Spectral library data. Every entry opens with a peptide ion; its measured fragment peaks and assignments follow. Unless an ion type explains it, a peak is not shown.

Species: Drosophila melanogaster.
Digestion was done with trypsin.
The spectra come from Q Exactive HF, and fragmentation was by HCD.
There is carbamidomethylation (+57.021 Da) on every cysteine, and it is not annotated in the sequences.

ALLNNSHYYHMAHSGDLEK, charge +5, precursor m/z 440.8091
157.1335:999 <a2>
185.1279:119 <b2>
258.1449:83 <y2-H2O>
276.1554:81 <y2>
389.2387:110 <y3>
393.1920:114 <y7++>
397.1462:103 <HSGD internal>
453.1814:109 <NNSH internal>
561.2821:143 <y5>
635.2762:114 <y11-H2O++>
648.3193:323 <y6>
725.8247:111 <y12++>
785.3747:281 <y7>
856.4096:124 <y8>
987.4514:128 <y9>
Reliability: secure

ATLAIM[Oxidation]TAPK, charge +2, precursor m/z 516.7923
84.0815:92 <Imm-K-NH3>
86.0971:999 <Imm-L/I>
129.1025:172 <y1-H2O>
130.0863:23 <y1-NH3>
145.0971:142 <a2>
147.1134:94 <y1>
155.0819:44 <b2-H2O>
173.0924:112 <b2>
244.1651:130 <y2>
268.1657:154 <b3-H2O>
286.1750:20 <b3>
416.2545:21 <y4>
499.2907:27 <y5-CH4SO>
563.2870:53 <y5>
612.3725:72 <y6-CH4SO>
676.3727:140 <y6>
683.4068:108 <y7-CH4SO>
747.4066:180 <y7>
796.4893:47 <y8-CH4SO>
860.4888:59 <y8>
Reliability: secure

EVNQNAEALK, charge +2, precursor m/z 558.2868
84.0451:174 <Imm-E-H2O>
84.0818:647 <Imm-K-NH3>
86.0970:713 <Imm-L/I>
87.0564:88 <Imm-N>
129.1023:844 <y1-H2O>
130.0865:597 <y1-NH3>
147.1130:880 <y1>
201.1241:999 <a2>
211.1081:85 <b2-H2O>
229.1182:164 <b2>
260.1966:174 <y2>
325.1533:107 <b3-H2O>
331.2335:218 <y3>
460.2804:135 <y4>
531.3152:168 <y5>
645.3589:520 <y6>
887.4536:390 <y8>
Reliability: secure

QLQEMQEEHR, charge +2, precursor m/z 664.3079
101.0715:460 <a1>
110.0717:623 <Imm-H>
175.1198:972 <y1>
214.1554:861 <a2>
224.1395:681 <b2-H2O>
225.1233:216 <b2-NH3>
240.0959:118 <QE-H2O internal>
242.1491:398 <b2>
258.1081:455 <QE internal>
312.1777:704 <y2>
352.1991:147 <b3-H2O>
353.1816:774 <b3-NH3>
370.2056:135 <b3>
441.2202:243 <y3>
482.2284:492 <b4-NH3>
535.2245:185 <y8-NH3++>
570.2626:493 <y4>
655.3035:457 <prec-H2O++>
655.8010:606 <prec-H2O++ M+1>
698.3218:599 <y5>
829.3610:999 <y6>
958.4058:750 <y7>
1086.4655:774 <y8>
Reliability: secure

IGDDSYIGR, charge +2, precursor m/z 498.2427
86.0972:999 <Imm-L/I>
136.0759:349 <Imm-Y>
143.1183:49 <a2>
158.0926:19 <y1-NH3>
171.1131:64 <b2>
175.1195:187 <y1>
232.1412:51 <y2>
345.2259:20 <y3>
595.3237:111 <y5>
710.3484:116 <y6>
825.3732:76 <y7>
882.3962:220 <y8>
Reliability: secure